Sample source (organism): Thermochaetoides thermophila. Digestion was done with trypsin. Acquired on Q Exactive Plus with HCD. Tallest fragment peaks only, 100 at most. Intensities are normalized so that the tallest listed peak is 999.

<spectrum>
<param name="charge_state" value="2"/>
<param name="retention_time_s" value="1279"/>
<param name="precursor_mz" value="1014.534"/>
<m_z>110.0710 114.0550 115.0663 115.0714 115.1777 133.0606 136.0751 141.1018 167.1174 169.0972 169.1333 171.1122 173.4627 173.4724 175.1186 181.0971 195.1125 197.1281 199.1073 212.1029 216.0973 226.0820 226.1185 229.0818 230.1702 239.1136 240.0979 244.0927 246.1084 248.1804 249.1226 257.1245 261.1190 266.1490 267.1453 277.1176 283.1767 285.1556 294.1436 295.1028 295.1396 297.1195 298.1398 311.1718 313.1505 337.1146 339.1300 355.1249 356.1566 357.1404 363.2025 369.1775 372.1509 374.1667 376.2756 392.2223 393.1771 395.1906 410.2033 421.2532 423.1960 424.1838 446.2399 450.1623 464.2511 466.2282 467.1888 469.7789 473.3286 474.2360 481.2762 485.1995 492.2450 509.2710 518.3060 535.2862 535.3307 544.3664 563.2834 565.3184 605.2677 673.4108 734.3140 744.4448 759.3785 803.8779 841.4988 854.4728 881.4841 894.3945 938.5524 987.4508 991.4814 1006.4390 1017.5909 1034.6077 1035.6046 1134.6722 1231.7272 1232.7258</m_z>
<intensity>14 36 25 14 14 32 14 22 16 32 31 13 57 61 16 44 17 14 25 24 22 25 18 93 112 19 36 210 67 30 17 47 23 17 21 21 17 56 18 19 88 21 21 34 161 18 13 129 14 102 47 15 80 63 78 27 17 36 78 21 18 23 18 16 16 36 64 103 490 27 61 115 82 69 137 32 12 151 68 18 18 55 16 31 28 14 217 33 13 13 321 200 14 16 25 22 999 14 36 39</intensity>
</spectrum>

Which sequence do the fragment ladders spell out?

With a charge of 2+, the precursor at m/z 1014.534 amounts to 2027.053 Da as a neutral molecule.

y-ion series, C-terminus onward, starting at 19.018 (water plus a proton):
y1 376.2756: +357.2578 = K(+229.16)
y2 473.3286: +97.0530 = P
y3 544.3664: +71.0378 = A
y4 673.4108: +129.0444 = E
y5 744.4448: +71.0340 = A
y6 841.4988: +97.0540 = P
y7 938.5524: +97.0536 = P
y8 1035.6046: +97.0522 = P
y9 1134.6722: +99.0676 = V
y10 1231.7272: +97.0550 = P
Between the last y ion and the whole peptide (MH+): 796.33 = an unread stretch

b series from the N-terminal end, starting value H+ (1.007):
b1 114.0550: +113.0477 = A with the terminal +42.01
b2 229.0818: +115.0268 = D
b3 357.1404: +128.0586 = Q
b4 485.1995: +128.0591 = Q
b 894.3945: +409.1950 = an unread stretch

Across the two ladders, b 485.1995 to the complement of y 1231.7272: 312.14 = an unread stretch

These steps get as far as [Acetyl]-ADQQ(312.14 Da)PVPPPAEAPK[TMT6plex], leaving the gaps open.

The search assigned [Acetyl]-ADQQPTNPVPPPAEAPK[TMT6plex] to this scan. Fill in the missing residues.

PTN weighs 312.143, for the gap of 312.14.
Peptide mass: 2027.053 Da (calculated).

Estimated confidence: 99%
Identified fragments: 114.0550 -> b1, 141.1018 -> internal PA-CO, 167.1174 -> internal PP-CO, 169.0972 -> internal PA, 169.1333 -> internal PV-CO, 171.1122 -> internal PT-CO, 181.0971 -> internal PT-H2O, 195.1125 -> internal PP, 197.1281 -> internal PV, 199.1073 -> internal PT, 212.1029 -> internal NP, 216.0973 -> internal TN, 226.1185 -> internal QP, 229.0818 -> b2, 230.1702 -> cleaved tag, 244.0927 -> internal DQ, 257.1245 -> internal QQ, 266.1490 -> internal PPA, 295.1396 -> internal PTN-H2O, 298.1398 -> internal PAE, 311.1718 -> internal NPV, 313.1505 -> internal PTN, 339.1300 -> b3-H2O, 357.1404 -> b3, 363.2025 -> internal PPPA, 369.1775 -> internal PAEA, 372.1509 -> internal DQQ, 376.2756 -> y1, 395.1906 -> internal PPAE, 410.2033 -> internal PTNP, 466.2282 -> internal PPAEA, 467.1888 -> b4-H2O, 473.3286 -> y2, 485.1995 -> b4, 492.2450 -> internal PPPAE, 509.2710 -> internal PTNPV, 518.3060 -> y8^2, 544.3664 -> y3, 563.2834 -> internal PPPAEA, 673.4108 -> y4, 744.4448 -> y5, 841.4988 -> y6, 894.3945 -> b8, 938.5524 -> y7, 1017.5909 -> y8-H2O, 1035.6046 -> y8, 1134.6722 -> y9, 1231.7272 -> y10, 1232.7258 -> y10 M+1